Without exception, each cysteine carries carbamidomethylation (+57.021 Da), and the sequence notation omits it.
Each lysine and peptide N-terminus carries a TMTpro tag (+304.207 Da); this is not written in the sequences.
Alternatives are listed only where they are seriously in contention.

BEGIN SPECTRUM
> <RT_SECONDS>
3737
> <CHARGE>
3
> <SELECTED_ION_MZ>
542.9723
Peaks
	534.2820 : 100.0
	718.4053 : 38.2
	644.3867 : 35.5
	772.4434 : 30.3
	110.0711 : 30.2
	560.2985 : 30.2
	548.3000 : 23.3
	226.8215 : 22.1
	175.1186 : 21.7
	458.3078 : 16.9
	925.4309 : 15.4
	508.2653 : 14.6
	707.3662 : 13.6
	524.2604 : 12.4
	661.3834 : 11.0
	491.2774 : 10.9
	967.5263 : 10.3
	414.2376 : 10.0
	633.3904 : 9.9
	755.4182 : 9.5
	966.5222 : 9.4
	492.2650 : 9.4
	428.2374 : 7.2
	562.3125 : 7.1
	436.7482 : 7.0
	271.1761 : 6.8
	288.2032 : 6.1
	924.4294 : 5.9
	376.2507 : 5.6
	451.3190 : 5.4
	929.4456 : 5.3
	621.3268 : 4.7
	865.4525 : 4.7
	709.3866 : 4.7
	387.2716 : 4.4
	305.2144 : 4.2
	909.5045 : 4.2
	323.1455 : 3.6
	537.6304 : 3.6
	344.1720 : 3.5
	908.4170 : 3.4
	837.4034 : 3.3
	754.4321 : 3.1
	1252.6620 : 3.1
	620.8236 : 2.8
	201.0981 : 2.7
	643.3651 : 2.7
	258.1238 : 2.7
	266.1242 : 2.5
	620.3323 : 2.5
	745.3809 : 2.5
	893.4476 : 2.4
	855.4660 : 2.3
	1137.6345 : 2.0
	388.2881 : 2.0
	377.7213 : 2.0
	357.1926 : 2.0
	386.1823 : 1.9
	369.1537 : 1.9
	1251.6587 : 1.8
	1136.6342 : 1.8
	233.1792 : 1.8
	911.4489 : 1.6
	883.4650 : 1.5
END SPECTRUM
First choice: ADGIGHQWAVLR
Probability: 0.99
Formula: C67[13C]7H116N20[15N]2O19 | Calculated mass: 1625.8963 Da | Mass error: -0.7 ppm | Protein match: Peptidase S1 domain-containing protein (Bd0072, Q6MRK6) | Location: 103-114 | Neutral mass: 1625.895 Da
Ions assigned:
110.0711	immonium H
175.1186	y1+
258.1238	WA internal
266.1242	HQ internal
271.1761	y2-NH3+
288.2032	y2+
305.2144	cleaved tag
323.1455	GHQ internal
357.1926	WAV internal
376.2507	b1+
386.1823	QWA internal
387.2716	y3+
428.2374	b6++
458.3078	y4+
491.2774	b2+
492.2650	b7++
548.3000	b3+
620.8236	b9++
633.3904	a4+
644.3867	y5+
661.3834	b4+
718.4053	b5+
755.4182	y6-NH3+
772.4434	y6+
855.4660	b6+
909.5045	y7+
966.5222	y8+
967.5263	y8+ isotope
1136.6342	y10+
1137.6345	y10+ isotope
1251.6587	y11+

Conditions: The analysed material came from Bdellovibrio bacteriovorus HD100. Experimental condition: strain: HD100 and K-12 MG1655; material: cell pellet; genotype: wild type; medium: Ca/HEPES buffer. Cleaved with trypsin. MS used: Orbitrap Fusion Lumos.